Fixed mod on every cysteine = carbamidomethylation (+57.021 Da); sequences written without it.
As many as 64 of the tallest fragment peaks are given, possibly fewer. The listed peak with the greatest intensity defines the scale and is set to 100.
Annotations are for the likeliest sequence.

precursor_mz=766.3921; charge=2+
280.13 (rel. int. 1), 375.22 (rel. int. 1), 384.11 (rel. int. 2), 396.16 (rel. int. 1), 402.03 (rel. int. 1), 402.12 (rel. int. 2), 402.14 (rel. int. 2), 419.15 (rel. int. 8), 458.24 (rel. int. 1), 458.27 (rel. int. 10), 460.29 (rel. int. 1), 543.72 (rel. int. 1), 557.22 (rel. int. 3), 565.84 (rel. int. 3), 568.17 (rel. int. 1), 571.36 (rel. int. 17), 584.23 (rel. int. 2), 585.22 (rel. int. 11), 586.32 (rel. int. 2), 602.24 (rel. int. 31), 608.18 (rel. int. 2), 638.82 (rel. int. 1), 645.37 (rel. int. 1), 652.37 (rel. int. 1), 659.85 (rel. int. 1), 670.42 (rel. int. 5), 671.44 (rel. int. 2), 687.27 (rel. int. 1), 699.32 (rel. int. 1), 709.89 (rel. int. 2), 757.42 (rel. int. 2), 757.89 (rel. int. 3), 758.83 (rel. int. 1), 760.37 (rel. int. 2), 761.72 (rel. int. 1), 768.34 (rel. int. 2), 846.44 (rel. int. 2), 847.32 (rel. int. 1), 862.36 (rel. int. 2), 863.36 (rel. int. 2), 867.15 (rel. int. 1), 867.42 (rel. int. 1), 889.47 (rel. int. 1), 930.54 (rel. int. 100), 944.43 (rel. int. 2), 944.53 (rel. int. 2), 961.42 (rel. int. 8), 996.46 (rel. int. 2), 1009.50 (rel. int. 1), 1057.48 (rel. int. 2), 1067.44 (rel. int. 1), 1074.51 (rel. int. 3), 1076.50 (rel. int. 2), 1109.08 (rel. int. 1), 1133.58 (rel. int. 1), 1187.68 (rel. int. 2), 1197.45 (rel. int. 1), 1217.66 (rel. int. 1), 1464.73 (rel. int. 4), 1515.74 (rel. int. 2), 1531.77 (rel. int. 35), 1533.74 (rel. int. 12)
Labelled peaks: y4 458.27, y5 +L 571.36, y6 +V 670.42, y8 +PY 930.54, y10 +GK[Lactyl] 1187.68, b4 402.12, b5 +K[Lactyl] 602.24, b7 +PY 862.36, b8 +V 961.42, b9 +L 1074.51, b4-H2O 384.11, b5-H2O 584.23, b5-NH3 585.22, b9-NH3 1057.48, precursor 1531.77, b7 13C 863.36
First choice: DDNGK[Lactyl]PYVLPSVR (confidence 75%) / other (confidence 25%)

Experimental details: The sample originates from Mus musculus. Experimental condition: material: kidney. Protease used: trypsin. Data acquired on timsTOF Pro. Note that fragments of known charge are reported as if singly charged.